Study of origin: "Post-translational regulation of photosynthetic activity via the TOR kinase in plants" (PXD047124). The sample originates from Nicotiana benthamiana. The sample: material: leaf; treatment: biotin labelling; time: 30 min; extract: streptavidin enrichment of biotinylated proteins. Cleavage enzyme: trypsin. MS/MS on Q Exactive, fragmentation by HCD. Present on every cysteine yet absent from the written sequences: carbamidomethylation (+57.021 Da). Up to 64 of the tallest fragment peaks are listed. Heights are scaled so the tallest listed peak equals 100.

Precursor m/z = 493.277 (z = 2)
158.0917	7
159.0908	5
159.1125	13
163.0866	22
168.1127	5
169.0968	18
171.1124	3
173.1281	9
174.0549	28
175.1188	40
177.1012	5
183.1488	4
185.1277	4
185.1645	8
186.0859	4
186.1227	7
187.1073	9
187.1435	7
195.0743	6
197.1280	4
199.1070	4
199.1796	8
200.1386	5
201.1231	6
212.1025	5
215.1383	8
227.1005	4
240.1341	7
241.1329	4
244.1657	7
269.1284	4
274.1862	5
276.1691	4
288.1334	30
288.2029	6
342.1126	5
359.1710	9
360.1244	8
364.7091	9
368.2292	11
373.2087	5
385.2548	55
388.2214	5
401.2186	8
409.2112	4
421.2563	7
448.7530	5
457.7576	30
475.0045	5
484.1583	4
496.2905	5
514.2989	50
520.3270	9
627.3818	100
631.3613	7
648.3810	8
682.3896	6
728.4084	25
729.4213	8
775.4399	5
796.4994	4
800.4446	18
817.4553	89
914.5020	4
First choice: APW(kyn)LEPLR
Certainty: highly likely, 90%
Next best: none found
Mods: oxidation to kynurenine on W3
Monoisotopic mass: 984.5393 Da
Explained intensity: 58%
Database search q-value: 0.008
Identified fragments: 175.12: y1, 288.20: y2, 385.25: y3, 514.30: y4, 627.38: y5, 817.46: y6, 914.50: y7, 457.76: y7²⁺, 169.10: b2, 359.17: b3, 158.09: y1-NH3, 368.23: y3-NH3, 496.29: y4-H2O, 448.75: y7-H2O²⁺, 199.11: internal-EP-CO, 227.10: internal-EP, 288.13: internal-PW(kyn), 401.22: internal-PW(kyn)L, 159.09: W immonium